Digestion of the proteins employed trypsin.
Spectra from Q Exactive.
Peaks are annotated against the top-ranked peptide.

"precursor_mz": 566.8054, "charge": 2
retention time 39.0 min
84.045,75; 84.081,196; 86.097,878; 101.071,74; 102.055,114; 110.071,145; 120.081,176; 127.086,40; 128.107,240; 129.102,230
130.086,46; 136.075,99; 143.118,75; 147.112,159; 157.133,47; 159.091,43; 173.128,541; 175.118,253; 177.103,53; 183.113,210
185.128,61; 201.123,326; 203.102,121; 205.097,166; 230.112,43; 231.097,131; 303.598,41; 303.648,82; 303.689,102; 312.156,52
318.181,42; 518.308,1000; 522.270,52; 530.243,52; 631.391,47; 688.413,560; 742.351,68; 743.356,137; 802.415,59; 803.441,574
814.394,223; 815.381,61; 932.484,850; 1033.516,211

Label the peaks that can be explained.
| m/z | ion |
|---|---|
| 175.118 | y1 |
| 518.308 | y4 |
| 631.391 | y5 |
| 688.413 | y6 |
| 803.441 | y7 |
| 932.484 | y8 |
| 201.123 | b2 |
| 183.113 | b2-H2O |
| 312.156 | b3-H2O |
| 173.128 | a2 |
| 203.102 | internal TE-CO |
| 231.097 | internal TE |
| 84.045 | immonium E-H2O |
| 86.097 | immonium L/I |
| 102.055 | immonium E |
| 120.081 | immonium F |

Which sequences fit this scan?
VTEDGLPFVR
How sure: high
Next best: none found

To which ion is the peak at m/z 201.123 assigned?
The ion b2 gives the peak at m/z 201.123; it corresponds to the first 2 residues (VT), charge 1+.

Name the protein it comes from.
histidine kinase (WL73_20775, A0A119MK08, Burkholderia ubonensis), residues 833 to 842; the same sequence is also encoded elsewhere (other genes: 5).

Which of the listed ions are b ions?
b2.

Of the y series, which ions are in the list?
y1, y4, y5, y6, y7 and y8.